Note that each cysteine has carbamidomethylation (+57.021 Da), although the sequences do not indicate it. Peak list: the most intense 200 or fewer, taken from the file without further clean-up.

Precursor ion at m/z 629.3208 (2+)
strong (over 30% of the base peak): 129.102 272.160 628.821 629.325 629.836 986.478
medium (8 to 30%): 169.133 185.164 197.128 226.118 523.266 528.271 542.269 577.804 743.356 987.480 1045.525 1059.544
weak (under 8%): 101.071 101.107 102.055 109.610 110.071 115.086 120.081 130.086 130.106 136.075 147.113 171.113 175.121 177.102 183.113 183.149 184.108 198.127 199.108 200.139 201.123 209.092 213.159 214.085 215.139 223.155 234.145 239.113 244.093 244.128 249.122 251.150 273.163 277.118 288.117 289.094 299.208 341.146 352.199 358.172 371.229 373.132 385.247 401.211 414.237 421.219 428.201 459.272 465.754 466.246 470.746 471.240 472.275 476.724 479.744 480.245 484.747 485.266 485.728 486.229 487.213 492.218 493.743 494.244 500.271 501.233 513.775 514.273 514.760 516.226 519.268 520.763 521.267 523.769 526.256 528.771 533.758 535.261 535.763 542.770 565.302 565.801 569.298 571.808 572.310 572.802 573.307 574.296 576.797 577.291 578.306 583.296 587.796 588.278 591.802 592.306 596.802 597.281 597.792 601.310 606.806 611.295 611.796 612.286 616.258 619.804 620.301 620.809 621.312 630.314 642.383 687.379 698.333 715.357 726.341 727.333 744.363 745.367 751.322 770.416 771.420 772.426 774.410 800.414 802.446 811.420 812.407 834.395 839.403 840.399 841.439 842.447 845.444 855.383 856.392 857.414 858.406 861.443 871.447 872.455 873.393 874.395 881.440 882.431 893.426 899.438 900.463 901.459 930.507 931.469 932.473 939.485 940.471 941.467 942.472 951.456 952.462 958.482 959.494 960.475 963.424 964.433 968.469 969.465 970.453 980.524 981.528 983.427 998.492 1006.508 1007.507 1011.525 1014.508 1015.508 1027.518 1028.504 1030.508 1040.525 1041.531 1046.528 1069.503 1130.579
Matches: {"DKNEEKEIPVG": 0.99}
Modifications: none | Molecular formula: C53H88N14O21 | Precursor mass error: +1.7 ppm | Explained intensity: 25% | Cleavages seen: 9 of 10 | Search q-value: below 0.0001 | Neutral mass: 1256.627 Da
Assigned peaks:
K immonium: 101.107
E immonium: 102.055
b2-H2O+: 226.118
b2+: 244.128
y3+: 272.160
y3+ 13C: 273.163
b3-NH3+: 341.146
b3+: 358.172
int KEI: 371.229
int NEE: 373.132
y4+: 385.247
b7-H2O++: 428.201
b4+: 487.213
b8++: 493.743
b8++ 13C: 494.244
int EKEI: 500.271
int KNEE: 501.233
int EEKE: 516.226
b9-NH3++: 533.758
b9++: 542.269
b9++ 13C: 542.770
y10++: 571.808
b10-NH3++: 583.296
b10++: 591.802
b10++ 13C: 592.306
b5+: 616.258
precursor-NH3++: 620.809
precursor-NH3++ 13C: 621.312
y6+: 642.383
b6-H2O+: 726.341
b6-NH3+: 727.333
y7+: 771.420
y7+ 13C: 772.426
b7-H2O+: 855.383
b7-H2O+ 13C: 856.392
b7+: 873.393
b7+ 13C: 874.395
y8+: 900.463
y8+ 13C: 901.459
a8+: 958.482
a8+ 13C: 959.494
b8-H2O+: 968.469
b8-NH3+: 969.465
b8+: 986.478
b8+ 13C: 987.480
y9+: 1014.508
y9+ 13C: 1015.508

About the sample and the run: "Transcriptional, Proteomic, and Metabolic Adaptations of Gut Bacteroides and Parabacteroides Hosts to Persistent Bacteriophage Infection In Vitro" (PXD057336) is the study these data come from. The protein sample was treated with trypsin for digestion. Instrument used: Orbitrap Exploris 480. Fragmentation used: HCD.